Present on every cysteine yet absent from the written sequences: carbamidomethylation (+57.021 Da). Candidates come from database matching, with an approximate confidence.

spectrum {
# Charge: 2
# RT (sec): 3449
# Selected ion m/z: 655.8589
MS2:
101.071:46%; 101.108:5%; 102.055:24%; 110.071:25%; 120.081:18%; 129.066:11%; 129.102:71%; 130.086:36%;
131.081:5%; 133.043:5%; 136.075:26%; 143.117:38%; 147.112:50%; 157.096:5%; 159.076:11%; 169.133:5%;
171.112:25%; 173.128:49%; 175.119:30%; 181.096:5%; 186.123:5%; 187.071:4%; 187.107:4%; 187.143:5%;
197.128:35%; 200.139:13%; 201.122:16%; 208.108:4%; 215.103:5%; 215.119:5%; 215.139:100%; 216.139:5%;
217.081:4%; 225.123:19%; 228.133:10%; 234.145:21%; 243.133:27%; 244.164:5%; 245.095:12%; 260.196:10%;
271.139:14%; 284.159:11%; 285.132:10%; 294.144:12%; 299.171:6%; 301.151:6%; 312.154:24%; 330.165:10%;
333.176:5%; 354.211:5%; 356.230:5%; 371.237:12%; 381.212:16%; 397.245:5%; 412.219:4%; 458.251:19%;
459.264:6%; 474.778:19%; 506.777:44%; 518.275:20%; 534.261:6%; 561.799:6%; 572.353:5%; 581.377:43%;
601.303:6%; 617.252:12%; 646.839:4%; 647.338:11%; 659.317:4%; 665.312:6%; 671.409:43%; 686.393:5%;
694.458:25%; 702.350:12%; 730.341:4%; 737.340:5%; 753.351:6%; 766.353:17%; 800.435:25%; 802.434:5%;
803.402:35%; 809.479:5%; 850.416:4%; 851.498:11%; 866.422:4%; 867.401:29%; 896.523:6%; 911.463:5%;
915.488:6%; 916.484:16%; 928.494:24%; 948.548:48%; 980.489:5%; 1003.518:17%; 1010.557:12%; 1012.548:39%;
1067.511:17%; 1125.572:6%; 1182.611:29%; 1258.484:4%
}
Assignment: KGDNSDIPLPVR
ID confidence: strong, 90%
Other contenders: n/a
Molecular formula: C56H95N17O19
Cleavages seen: 9 of 11
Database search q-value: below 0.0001
Organism: Mytilus edulis
Order not shown by the fragments: P8-L9, P10-V11
What each peak is: 175.119 is y(1), 371.237 is y(3), 581.377 is y(5), 694.458 is y(6), 809.479 is y(7), 896.523 is y(8), 1010.557 is y(9), 1125.572 is y(10), 1182.611 is y(11), 186.123 is b(2), 301.151 is b(3), 617.252 is b(6), 730.341 is b(7), 354.211 is y(3)-NH3, 101.108 is a(1), 646.839 is precursor-H2O++, 647.338 is precursor-NH3++
Probably mixed in: ELSLTTM[Oxidation]HFSK/2 at m/z 655.33, with 147.112 is y(1), 234.145 is y(2), 243.133 is b(2), 330.165 is b(3), 381.212 is y(3), 518.275 is y(4), 766.353 is y(6), 867.401 is y(7), 980.489 is y(8), 1067.511 is y(9)

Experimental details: The sample analysed here came from Mytilus edulis. Recorded for this sample: material: digestive gland mitochondria; extract: phosphoprotein enrichment; treatment: normoxic control. Proteins were digested with trypsin. MS used: Q Exactive.